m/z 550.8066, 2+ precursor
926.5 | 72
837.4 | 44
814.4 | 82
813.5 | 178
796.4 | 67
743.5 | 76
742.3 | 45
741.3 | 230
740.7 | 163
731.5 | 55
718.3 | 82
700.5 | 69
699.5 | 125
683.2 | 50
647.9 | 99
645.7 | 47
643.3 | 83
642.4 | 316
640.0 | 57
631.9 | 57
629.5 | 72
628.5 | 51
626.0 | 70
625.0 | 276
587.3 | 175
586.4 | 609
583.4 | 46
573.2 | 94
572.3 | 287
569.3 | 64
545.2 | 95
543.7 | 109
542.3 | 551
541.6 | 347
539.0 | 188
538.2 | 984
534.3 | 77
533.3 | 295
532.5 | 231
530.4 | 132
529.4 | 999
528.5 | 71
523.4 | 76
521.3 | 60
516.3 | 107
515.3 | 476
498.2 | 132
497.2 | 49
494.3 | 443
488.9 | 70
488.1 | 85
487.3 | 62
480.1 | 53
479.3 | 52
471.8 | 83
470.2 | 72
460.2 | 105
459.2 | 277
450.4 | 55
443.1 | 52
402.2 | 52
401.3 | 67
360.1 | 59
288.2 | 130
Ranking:
#1 TGENLANLLR - high
PTMs: none
Molecular formula: C46H81N15O16
Monoisotopic mass: 1099.5986 Da
Intensity explained: 24%
Cleavages seen: 5 of 9
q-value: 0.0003
Source protein: Uncharacterized protein (KP509_09G067800, A0A8T2U166)
Species: Ceratopteris richardii
Precursor neutral mass: 1099.599 Da
Residues the ladder does not order: T1-G2, E3-N4, A6-N7
Fragment assignments: {"b(3) or y(2)": 288.2, "y(3)": 401.3, "y(8)^2+": 471.8, "a(5)": 487.3, "b(5)-18": 497.2, "b(5)-17": 498.2, "b(5) or y(4)": 515.3, "parent-18^2+": 541.6, "y(5)": 586.4, "y(5) 13C": 587.3, "y(6)": 699.5, "b(8) or y(7)": 813.5, "b(9)": 926.5}

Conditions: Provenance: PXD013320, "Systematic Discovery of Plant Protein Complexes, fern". In terms of species, the sample is from Ceratopteris richardii. For digestion, trypsin was used. The data come from Orbitrap Fusion. Fragment m/z values are accurate only to about 0.5.